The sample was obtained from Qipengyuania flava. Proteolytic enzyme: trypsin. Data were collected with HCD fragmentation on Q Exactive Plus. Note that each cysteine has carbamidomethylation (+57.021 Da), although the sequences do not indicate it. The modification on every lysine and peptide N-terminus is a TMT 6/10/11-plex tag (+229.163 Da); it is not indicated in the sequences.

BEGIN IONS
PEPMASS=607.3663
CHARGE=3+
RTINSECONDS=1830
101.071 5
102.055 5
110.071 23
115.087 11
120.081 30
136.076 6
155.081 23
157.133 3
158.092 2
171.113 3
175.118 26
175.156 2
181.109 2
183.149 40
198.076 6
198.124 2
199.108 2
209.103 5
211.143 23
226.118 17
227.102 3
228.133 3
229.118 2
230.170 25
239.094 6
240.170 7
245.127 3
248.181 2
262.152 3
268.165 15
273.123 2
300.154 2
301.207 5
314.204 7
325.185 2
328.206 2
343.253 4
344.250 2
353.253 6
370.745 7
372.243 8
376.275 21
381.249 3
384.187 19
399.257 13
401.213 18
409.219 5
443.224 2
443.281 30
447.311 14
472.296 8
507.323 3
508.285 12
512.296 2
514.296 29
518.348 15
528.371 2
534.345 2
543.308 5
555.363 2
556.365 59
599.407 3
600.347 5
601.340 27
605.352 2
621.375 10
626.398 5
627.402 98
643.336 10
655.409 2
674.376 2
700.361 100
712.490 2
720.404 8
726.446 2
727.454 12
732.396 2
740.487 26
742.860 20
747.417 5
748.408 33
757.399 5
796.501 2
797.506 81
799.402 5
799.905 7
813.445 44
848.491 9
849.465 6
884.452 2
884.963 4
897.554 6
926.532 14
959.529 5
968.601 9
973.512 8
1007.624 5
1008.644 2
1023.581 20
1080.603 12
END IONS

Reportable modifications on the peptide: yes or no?
No reportable modification.

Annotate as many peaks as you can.
y6 at 700.361; b5 at 627.402; b7 at 797.506; b4 at 556.365; y7 at 813.445; PL-CO internal at 183.149; b3 at 443.281; y4 at 514.296; b6 at 740.487; y1 at 175.118; tag ion at 230.170; GP internal at 155.081; PL internal at 211.143; y9 at 1023.581; y3-NH3 at 384.187; y3 at 401.213; LGP internal at 268.165; y8 at 926.532; y10 at 1080.603; y5 at 643.336; b2 at 372.243; b1 at 301.207; imm. E at 102.055; PE internal at 227.102; LGPL internal at 381.249; a5 at 599.407; LG internal at 171.113; y9++ at 512.296; a2 at 344.250; a4 at 528.371; a6 at 712.490; y1-NH3 at 158.092; IGE internal at 300.154; PE-CO internal at 199.108

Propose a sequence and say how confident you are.
AAALALGPLIGELPER
P(correct): 0.99

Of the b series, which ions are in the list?
b1, b2, b3, b4, b5, b6 and b7.

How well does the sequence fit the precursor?
Using the theoretical m/z of 607.3663, one obtains an error of 0.0 ppm.

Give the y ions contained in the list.
y1, y3, y4, y5, y6, y7, y8, y9 and y10.

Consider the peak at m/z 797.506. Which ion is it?
The ion observed at m/z 797.506 is b7. It represents the first 7 residues (AAALALG), charge 1+.